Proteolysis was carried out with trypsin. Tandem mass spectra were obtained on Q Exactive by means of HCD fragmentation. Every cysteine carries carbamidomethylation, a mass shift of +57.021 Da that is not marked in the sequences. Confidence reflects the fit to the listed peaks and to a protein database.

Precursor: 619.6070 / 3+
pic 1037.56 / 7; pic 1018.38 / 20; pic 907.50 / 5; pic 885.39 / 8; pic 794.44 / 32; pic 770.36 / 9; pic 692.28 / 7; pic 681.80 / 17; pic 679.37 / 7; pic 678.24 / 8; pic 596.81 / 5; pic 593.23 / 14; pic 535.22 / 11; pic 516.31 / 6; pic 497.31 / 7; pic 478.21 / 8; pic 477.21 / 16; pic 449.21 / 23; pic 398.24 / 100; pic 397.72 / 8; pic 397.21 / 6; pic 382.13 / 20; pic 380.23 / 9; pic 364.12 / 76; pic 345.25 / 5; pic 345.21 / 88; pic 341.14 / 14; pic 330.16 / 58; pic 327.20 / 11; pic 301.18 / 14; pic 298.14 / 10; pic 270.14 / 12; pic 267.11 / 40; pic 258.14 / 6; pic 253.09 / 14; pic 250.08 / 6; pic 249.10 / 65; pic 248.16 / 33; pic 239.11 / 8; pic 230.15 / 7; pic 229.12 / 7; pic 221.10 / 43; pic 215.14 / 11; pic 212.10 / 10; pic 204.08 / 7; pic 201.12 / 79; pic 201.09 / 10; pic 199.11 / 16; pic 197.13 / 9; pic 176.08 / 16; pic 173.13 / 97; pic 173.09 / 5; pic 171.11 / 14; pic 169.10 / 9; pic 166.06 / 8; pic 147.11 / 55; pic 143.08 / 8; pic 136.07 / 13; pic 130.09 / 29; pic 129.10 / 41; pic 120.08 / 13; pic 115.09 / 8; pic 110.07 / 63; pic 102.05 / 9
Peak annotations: y_1 at 147.11 | y_2 at 248.16 | y_3 at 345.21 | y_6 at 770.36 | y_7 at 885.39 | y_11 2+ at 681.80 | b_2 at 267.11 | b_3 at 382.13 | y_1-H2O at 129.10 | y_1-NH3 at 130.09 | y_2-H2O at 230.15 | y_3-H2O at 327.20 | b_2-H2O at 249.10 | b_3-H2O at 364.12 | b_4-H2O at 477.21 | b_9-H2O 2+ at 535.22 | a_1 at 102.05 | a_2 at 239.11 | int PT-CO at 171.11 | int PT at 199.11 | int DL-CO at 201.12 | int PN at 212.10 | int DL at 229.12 | int HD at 253.09 | int PNE at 341.14 | int PNEHD at 593.23 | immonium H at 110.07 | immonium F at 120.08 | immonium Y at 136.07
Putative peptide: EHDLPNEHDYFDPTK
Match probability: 99%
Formula: C82H113N21O29; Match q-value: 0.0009; Observed mass: 1855.799 Da